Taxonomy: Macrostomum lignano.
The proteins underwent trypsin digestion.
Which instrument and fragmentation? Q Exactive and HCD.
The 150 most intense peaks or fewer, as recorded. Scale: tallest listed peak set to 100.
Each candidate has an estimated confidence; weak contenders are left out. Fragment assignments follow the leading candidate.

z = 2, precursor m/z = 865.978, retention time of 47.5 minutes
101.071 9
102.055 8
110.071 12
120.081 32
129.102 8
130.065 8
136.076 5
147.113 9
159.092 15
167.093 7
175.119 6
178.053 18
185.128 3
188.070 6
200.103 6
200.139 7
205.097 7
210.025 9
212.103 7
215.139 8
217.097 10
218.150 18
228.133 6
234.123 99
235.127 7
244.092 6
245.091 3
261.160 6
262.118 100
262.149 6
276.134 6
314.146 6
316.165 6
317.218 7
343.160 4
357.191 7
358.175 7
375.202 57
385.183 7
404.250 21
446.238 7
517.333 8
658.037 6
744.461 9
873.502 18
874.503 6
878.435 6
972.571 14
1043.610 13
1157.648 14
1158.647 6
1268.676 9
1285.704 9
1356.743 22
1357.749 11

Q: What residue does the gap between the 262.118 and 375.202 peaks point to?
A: A gap of 113.084 fits leucine or isoleucine (L/I), residue mass 113.084.

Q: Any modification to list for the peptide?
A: None.

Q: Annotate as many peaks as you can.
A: b2 262.118, a2 234.123, b3 375.202, immonium F 120.081, y13 1356.743, y4 404.250, y8 873.502, y2 218.150, y9 972.571, y11 1157.648, y10 1043.610, y13 isotope 1357.749, y7 744.461, y12-NH3 1268.676, y12 1285.704, immonium Q 101.071, y1 147.113, immonium E 102.055, y5 517.333, y1-H2O 129.102, b3-NH3 358.175, internal AQNA 385.183, b4 446.238, b3-H2O 357.191, y2-H2O 200.139, a2 isotope 235.127, y3 317.218, internal EN 244.092, internal FI 261.160, y11 isotope 1158.647, internal AQ 200.103, internal NI 228.133, y8 isotope 874.503, internal AQN 314.146, internal VEN 343.160, b2-NH3 245.091, internal IA 185.128

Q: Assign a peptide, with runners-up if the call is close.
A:
  NFIAQNAVENILSVAK (99%)

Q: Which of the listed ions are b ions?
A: b2, b3 and b4.

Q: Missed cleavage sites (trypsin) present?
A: It has none.

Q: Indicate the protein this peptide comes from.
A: Enkurin domain-containing protein (A0A1I8IGU2), residues 222 to 237; the same sequence is also encoded elsewhere (other genes: 4).